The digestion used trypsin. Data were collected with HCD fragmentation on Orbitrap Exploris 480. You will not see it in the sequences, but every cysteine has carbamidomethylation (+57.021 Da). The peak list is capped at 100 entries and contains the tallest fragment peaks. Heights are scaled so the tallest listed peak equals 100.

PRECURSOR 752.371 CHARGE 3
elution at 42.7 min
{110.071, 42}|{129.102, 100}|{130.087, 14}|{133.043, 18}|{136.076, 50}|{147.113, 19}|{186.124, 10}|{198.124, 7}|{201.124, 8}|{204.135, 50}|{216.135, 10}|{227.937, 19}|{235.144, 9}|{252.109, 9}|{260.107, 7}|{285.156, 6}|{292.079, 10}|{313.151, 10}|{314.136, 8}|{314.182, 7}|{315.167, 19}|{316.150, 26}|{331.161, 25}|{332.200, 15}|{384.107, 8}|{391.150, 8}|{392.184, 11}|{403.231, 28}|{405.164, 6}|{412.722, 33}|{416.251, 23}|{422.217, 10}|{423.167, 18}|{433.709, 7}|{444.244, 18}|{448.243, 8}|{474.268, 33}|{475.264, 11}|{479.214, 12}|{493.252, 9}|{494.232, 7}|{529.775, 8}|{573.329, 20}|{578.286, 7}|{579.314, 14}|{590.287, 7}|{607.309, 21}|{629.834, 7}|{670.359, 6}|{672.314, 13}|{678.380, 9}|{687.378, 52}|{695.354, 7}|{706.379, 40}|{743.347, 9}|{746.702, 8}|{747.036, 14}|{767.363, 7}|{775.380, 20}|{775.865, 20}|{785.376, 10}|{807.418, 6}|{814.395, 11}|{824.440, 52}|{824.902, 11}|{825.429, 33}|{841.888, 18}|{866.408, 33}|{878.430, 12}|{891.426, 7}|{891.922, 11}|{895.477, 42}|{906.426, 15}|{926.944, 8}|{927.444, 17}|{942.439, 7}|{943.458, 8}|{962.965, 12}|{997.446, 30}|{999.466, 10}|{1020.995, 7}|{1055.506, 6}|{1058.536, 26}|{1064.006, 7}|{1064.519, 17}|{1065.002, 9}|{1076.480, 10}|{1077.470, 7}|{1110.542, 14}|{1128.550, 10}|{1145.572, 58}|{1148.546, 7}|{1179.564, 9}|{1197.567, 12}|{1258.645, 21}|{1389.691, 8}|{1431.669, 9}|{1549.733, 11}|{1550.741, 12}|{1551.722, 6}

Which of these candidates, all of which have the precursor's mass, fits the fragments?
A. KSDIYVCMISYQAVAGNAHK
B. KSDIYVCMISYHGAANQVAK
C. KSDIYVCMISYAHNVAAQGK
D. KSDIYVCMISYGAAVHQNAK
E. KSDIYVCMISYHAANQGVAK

Result: C, KSDIYVCMISYAHNVAAQGK. Per candidate, the matched b and y ions number 26 for A, 26 for B, 36 for C, 26 for D and 27 for E.

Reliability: 99%
Fragment ions:
| m/z | ion |
|---|---|
| 110.071 | H immonium |
| 129.102 | y1-H2O |
| 130.087 | y1-NH3 |
| 133.043 | C(cam) immonium |
| 136.076 | Y immonium |
| 147.113 | y1 |
| 186.124 | y2-H2O |
| 198.124 | b2-H2O |
| 201.124 | internal IS |
| 204.135 | y2 |
| 216.135 | b2 |
| 252.109 | internal HN |
| 260.107 | internal VC |
| 285.156 | internal NVA |
| 292.079 | internal CM |
| 313.151 | b3-H2O |
| 314.136 | b3-NH3 |
| 314.182 | y3-H2O |
| 315.167 | y3-NH3 |
| 316.150 | internal SDI |
| 331.161 | b3 |
| 391.150 | internal VCM |
| 392.184 | internal DIY |
| 403.231 | y4 |
| 405.164 | internal CMI |
| 412.722 | y8^2+ |
| 416.251 | a4 |
| 422.217 | internal AHNV |
| 433.709 | b7^2+ |
| 444.244 | b4 |
| 448.243 | y9^2+ |
| 474.268 | y5 |
| 479.214 | internal SDIY |
| 529.775 | y10^2+ |
| 573.329 | y6 |
| 579.314 | a5 |
| 590.287 | b5-NH3 |
| 607.309 | b5 |
| 629.834 | y12^2+ |
| 670.359 | y7-NH3 |
| 672.314 | b11-NH3^2+ |
| 678.380 | a6 |
| 687.378 | y7 |
| 695.354 | y13^2+ |
| 706.379 | b6 |
| 746.702 | precursor-NH3^3+ |
| 747.036 | precursor-NH3^3+ iso1 |
| 775.865 | b13-H2O^2+ |
| 807.418 | y8-NH3 |
| 824.440 | y8 |
| 824.902 | y15^2+ |
| 841.888 | b14^2+ |
| 866.408 | b7 |
| 891.426 | b15^2+ |
| 891.922 | b15^2+ iso1 |
| 895.477 | y9 |
| 906.426 | y16^2+ |
| 926.944 | b16^2+ |
| 927.444 | b16^2+ iso1 |
| 962.965 | y17^2+ |
| 997.446 | b8 |
| 1055.506 | y19-NH3^2+ |
| 1058.536 | y10 |
| 1064.006 | y19^2+ |
| 1110.542 | b9 |
| 1128.550 | y11-NH3 |
| 1145.572 | y11 |
| 1179.564 | b10-H2O |
| 1197.567 | b10 |
| 1258.645 | y12 |
| 1389.691 | y13 |
| 1431.669 | b12 |
| 1549.733 | y14 |
| 1550.741 | y14 iso1 |
| 1551.722 | b13-NH3 |